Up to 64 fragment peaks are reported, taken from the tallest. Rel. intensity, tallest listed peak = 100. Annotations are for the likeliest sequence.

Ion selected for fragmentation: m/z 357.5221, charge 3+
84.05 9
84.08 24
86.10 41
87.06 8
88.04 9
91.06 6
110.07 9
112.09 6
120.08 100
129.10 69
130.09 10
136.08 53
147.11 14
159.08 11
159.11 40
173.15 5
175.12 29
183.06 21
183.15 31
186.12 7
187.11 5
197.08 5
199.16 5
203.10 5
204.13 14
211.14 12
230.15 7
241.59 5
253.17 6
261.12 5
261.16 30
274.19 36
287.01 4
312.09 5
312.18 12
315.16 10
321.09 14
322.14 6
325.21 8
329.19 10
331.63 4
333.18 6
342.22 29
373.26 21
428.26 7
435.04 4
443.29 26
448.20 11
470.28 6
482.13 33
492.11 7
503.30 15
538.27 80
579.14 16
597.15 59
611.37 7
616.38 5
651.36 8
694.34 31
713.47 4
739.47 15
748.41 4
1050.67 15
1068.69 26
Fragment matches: 84.05 is Imm-E-H2O; 84.08 is Imm-K-NH3; 88.04 is Imm-D; 120.08 is Imm-F; 129.10 is y1-H2O; 130.09 is y1-NH3; 147.11 is y1; 186.12 is y2-H2O; 187.11 is y2-NH3; 204.13 is y2; 312.18 is b5++; 315.16 is y3-H2O; 333.18 is y3; 448.20 is y4; 694.34 is y6
Interpretation: FTKFVDEGK
Reliability: high
Modifications: none
Formula: C50H75N11O15
Calculated monoisotopic mass: 1069.5444 Da
Precursor error: +0.1 ppm
Explained intensity: 29%
Bond coverage: 5 of 8
Protein: Leucine-rich repeat protein 1 (LRR1, Q96L50)
Measured neutral mass: 1069.544 Da

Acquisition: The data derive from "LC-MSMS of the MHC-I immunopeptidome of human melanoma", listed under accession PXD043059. Sample from Homo sapiens. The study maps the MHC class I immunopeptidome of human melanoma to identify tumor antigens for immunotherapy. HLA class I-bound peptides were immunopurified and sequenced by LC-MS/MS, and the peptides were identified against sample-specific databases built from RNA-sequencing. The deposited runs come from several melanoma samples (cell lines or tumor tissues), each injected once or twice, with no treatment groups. Digestion enzyme: none used. Measured on orbitrap.